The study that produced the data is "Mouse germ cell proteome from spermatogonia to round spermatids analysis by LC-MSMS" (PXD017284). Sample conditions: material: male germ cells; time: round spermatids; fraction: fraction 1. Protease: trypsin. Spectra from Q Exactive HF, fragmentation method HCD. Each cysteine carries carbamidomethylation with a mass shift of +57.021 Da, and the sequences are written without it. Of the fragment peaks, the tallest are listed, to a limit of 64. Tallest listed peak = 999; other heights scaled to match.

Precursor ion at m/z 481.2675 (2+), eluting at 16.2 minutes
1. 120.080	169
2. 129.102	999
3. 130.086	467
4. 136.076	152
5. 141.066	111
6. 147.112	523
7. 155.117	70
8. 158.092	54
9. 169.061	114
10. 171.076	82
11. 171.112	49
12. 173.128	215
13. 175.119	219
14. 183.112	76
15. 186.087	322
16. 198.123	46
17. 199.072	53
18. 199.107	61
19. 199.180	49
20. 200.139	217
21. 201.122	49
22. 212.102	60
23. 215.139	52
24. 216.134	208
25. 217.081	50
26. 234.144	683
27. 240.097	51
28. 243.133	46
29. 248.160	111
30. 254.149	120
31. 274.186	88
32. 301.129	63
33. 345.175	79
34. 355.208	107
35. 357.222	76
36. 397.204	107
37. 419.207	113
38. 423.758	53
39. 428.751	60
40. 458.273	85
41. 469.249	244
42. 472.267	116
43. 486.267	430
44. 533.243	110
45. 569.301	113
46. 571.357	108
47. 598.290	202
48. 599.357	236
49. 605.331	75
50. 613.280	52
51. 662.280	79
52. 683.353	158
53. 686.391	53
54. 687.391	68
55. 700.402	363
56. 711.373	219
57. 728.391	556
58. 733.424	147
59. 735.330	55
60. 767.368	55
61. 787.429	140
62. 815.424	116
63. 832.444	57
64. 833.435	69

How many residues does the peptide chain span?
It has 8 residues.

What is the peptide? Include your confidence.
RLSELESK, probability 0.99

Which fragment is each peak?
y1-H2O (129.102) | y1-NH3 (130.086) | y1 (147.112) | internal LS-CO (173.128) | internal LS-H2O (183.112) | internal SE-H2O (199.072) | internal LS (201.122) | internal EL-CO (215.139) | y2-H2O (216.134) | internal SE (217.081) | y2 (234.144) | internal EL (243.133) | y3-H2O (345.175) | b3 (357.222) | a4 (458.273) | precursor-H2O²⁺ (472.267) | b4 (486.267) | a6 (700.402) | b6 (728.391) | a7 (787.429) | b7 (815.424)

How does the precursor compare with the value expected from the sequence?
By calculation the m/z is 481.2693, which means an error of -3.7 ppm.

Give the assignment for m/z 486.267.
The annotation at m/z 486.267 is b4, which stands for the first 4 residues (RLSE), charge 1+.

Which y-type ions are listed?
y1 and y2.

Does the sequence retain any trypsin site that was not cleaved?
1, located after R1.